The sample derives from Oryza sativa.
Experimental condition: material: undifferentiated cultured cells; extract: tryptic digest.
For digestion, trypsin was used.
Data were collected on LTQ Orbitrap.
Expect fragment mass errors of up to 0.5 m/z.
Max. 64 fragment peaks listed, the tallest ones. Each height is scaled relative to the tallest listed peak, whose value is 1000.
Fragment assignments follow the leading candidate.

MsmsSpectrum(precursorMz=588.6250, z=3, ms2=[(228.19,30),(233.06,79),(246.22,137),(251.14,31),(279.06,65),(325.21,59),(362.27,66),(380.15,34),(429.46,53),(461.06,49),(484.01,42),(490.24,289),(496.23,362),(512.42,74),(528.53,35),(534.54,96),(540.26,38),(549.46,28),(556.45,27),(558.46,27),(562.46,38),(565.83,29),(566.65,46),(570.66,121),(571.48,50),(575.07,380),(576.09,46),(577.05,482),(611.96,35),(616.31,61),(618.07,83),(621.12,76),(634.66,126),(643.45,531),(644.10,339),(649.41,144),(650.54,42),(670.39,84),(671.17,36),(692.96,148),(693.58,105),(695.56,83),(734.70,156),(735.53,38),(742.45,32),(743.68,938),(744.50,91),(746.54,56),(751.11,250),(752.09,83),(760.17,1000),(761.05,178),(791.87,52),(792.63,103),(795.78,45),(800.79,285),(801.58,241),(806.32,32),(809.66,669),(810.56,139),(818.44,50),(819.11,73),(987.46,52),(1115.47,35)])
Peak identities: 246.22 y2, 512.42 y4, 649.41 y5, 575.07 y9^2, 643.45 y10^2, 692.96 y11^2, 743.68 y12^2, 496.23 y12^3, 279.06 b2, 380.15 b3, 616.31 b5, 987.46 b8, 1115.47 b9, 558.46 b9^2, 695.56 b11^2, 760.17 b12^2, 809.66 b13^2, 228.19 y2-H2O, 634.66 y10-H2O^2, 734.70 y12-H2O^2, 362.27 b3-H2O, 618.07 b10-H2O^2, 751.11 b12-H2O^2, 251.14 a2, 650.54 y5 13C
Possible identities:
  YDTVHGQWKHHEVK (99%)
Modifications: none
Elemental formula: C80H114N24O22
Mass error: -0.4 ppm
Matched intensity: 59%
Cleavages seen: 10 of 13
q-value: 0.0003
Measured neutral mass: 1762.853 Da